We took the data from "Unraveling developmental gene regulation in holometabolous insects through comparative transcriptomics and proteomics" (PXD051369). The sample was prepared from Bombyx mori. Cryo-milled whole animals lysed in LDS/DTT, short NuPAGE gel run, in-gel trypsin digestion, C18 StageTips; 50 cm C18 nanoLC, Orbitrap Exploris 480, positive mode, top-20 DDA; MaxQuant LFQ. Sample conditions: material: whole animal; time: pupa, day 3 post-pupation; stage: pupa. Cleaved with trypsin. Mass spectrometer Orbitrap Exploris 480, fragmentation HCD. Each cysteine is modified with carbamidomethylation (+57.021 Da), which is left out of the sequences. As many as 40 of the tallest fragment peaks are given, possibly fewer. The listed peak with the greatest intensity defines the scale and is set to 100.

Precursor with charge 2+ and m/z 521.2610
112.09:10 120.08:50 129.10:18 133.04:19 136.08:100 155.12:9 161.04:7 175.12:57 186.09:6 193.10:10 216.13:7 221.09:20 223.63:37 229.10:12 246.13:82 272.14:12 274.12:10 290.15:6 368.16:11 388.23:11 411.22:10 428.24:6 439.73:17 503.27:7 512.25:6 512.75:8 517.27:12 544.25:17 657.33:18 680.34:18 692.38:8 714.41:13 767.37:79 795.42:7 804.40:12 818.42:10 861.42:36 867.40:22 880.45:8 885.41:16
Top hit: YGFIDRDR
Certainty: 99%
Theoretical neutral mass: 1040.5039 Da
Share of listed intensity explained: 52%
Bond coverage: 5 of 7
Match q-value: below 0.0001
From protein: Venom dipeptidyl peptidase 4 (100270778, A0A8R2R648)
Species: Bombyx mori
Residues whose order the peaks leave open: I4-R6
Interpreted peaks:
112.09,immonium R-17
120.08,immonium F
136.08,immonium Y
175.12,y_1
193.10,a_2
221.09,b_2
272.14,y_2-18
290.15,y_2
368.16,b_3
411.22,y_6^2+
428.24,y_3-18
439.73,y_7^2+
512.25,parent-18^2+
512.75,parent-17^2+
544.25,y_4-17
657.33,y_5-17
804.40,y_6-17
861.42,y_7-17
867.40,b_7
Probable second peptide in the scan: CLSYEVNR, charge 2, m/z 520.75; its peaks: b_2 274.12, y_3 388.23, y_4 517.27, y_5 680.34, y_6 767.37, y_7 880.45